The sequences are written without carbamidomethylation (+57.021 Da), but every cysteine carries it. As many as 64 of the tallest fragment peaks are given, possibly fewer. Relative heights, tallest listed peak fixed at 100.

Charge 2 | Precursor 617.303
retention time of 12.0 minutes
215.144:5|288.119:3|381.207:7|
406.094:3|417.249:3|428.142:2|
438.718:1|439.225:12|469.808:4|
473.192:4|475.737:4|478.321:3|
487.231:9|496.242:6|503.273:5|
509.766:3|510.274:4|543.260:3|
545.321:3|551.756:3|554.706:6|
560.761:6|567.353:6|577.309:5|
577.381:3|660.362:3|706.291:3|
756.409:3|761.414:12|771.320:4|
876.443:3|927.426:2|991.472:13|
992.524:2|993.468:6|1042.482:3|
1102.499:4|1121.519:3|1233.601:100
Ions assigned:
417.249  y3 +ELR
660.362  y5 +DK
761.414  y6 +T
381.207  y6^2+
876.443  y7 +D
438.718  y7^2+
991.472  y8 +N(deam)
496.242  y8^2+
560.761  y9^2+ +E
473.192  b4
487.231  y8-18^2+
1102.499  y9-18
551.756  y9-18^2+
1233.601  prec
Proposed peptide: IEN(deam)DTDKELR, 0.99
PTMs: deamidation on N3
Elemental formula: C50H84N14O22
Monoisotopic mass: 1232.5885 Da
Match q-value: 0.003
Protein: Uncharacterized protein (BruAb1_1196, Q57CV0)
Position in protein: 56-65
Measured neutral mass: 1232.591 Da
Order not fixed by the main ion series: D6-K7, E8-R10

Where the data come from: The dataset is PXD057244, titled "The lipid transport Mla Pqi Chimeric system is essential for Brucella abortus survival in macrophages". Taxonomy: Brucella abortus. The sample: material: cell lysate; extract: Strep-tag affinity pull-down of MpcA (MagStrep XT beads). Protease for the digest: trypsin. Mass spectrometer used: timsTOF Pro.